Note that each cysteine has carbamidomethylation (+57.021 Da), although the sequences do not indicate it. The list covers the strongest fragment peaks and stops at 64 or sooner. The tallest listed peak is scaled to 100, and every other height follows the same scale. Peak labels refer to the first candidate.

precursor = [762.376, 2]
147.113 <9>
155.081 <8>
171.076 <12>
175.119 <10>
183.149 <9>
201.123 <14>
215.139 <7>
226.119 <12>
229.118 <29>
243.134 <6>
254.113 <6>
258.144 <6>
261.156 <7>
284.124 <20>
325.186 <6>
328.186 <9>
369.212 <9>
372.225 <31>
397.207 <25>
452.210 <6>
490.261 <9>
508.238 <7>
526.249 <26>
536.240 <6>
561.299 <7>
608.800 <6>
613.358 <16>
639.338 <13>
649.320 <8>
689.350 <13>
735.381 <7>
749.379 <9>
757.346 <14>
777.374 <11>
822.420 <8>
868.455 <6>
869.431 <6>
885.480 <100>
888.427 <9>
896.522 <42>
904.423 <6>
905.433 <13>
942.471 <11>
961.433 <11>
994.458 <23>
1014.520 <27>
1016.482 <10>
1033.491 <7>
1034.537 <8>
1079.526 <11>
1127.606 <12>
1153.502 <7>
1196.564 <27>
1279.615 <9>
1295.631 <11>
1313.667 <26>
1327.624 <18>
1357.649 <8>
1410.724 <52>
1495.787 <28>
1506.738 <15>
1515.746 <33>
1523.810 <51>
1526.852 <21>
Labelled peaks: y1+ +K at 147.113, y4+ +EME at 536.240, y5+ +I at 649.320, y6+ +Q at 777.374, y7+ +Q at 905.433, y8+ +Q at 1033.491, y9+ +Y at 1196.564, y10+ +V at 1295.631, b2+ +VE at 229.118, b3+ +V at 328.186, y2-H2O+ at 258.144, y7-NH3+ at 888.427, y8-NH3+ at 1016.482, y8-H2O++ at 508.238, a2+ at 201.123
Best match: VEVYQQQIEMEK
ID confidence: near certain, 99%
Next best: none
Elemental formula: C66H106N16O23S; Monoisotopic mass: 1522.7337 Da; Bonds covered: 8 of 11; Neutral mass: 1522.737 Da; Residues the ladder does not order: V1-E2, E9-E11

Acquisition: Origin (species): Homo sapiens. Recorded for this sample: material: kidney glomeruli (laser-microdissected, FFPE biopsy); clinical group: membranous nephropathy. Protein digestion was performed with trypsin. Acquisition instrument: Q Exactive.